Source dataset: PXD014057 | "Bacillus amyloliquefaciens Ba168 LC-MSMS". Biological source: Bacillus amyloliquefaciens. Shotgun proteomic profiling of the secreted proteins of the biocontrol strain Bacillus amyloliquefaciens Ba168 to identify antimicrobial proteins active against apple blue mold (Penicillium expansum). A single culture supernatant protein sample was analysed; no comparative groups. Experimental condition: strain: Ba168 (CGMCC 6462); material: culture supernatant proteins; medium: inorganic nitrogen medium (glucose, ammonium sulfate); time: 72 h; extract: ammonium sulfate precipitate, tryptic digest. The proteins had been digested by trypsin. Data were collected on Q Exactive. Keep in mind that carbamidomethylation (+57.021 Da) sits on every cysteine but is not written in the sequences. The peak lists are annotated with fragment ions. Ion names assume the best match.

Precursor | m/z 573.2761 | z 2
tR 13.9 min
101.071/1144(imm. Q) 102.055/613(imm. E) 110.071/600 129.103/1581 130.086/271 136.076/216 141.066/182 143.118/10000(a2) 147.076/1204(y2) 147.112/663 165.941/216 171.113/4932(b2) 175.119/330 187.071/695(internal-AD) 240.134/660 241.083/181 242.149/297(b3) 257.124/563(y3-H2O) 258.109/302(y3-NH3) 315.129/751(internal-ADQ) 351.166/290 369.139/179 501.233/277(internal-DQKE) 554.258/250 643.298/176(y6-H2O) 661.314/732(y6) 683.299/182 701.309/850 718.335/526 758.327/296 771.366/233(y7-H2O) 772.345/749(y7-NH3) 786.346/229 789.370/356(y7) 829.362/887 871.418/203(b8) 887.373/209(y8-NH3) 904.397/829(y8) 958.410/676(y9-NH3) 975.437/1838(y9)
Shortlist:
1. AVADQKEEQGA [almost certain]
Modifications: none | Chemical formula: C46H76N14O20 | Theoretical neutral mass: 1144.5360 Da | From protein: Large ribosomal subunit protein uL10 (rplJ, A0AAP7N498) | Protein's organism: Bacillus amyloliquefaciens | Residues the ladder does not order: A1-V2, K6-E8, G10-A11